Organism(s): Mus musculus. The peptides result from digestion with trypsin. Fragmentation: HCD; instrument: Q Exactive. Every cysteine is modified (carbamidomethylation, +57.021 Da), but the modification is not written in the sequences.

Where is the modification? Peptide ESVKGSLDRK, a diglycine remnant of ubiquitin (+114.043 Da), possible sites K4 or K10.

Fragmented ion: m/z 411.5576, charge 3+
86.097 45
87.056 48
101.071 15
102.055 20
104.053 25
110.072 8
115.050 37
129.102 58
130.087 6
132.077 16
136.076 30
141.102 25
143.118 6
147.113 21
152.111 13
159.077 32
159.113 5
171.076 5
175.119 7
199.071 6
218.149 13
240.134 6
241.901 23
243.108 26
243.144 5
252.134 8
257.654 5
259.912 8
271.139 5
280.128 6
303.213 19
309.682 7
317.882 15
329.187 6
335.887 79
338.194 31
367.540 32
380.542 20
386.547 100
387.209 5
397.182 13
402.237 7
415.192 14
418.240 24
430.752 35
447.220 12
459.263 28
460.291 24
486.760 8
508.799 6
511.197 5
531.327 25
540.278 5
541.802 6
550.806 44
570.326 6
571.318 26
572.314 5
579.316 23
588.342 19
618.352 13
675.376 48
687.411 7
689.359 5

K4 accounts for y6++ at 338.194, y4 at 531.327 and y6 at 675.376, which K10 cannot do. The modified residue is K4: ESVK(+114.04)GSLDRK.

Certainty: 99%
Fragment ions: 129.102 (y1-H2O), 675.376 (y6), 86.097 (imm. L/I), 338.194 (y6++), 459.263 (y7++), 531.327 (y4), 418.240 (y3), 147.113 (y1), 102.055 (a1), 303.213 (y2), 618.352 (y5), 152.111 (y2++), 309.682 (y5++), 199.071 (b2-H2O), 130.087 (y1-NH3), 329.187 (y6-H2O++), 508.799 (y8++), 540.278 (b4-H2O), 271.139 (b4-NH3++), 257.654 (y4-NH3++)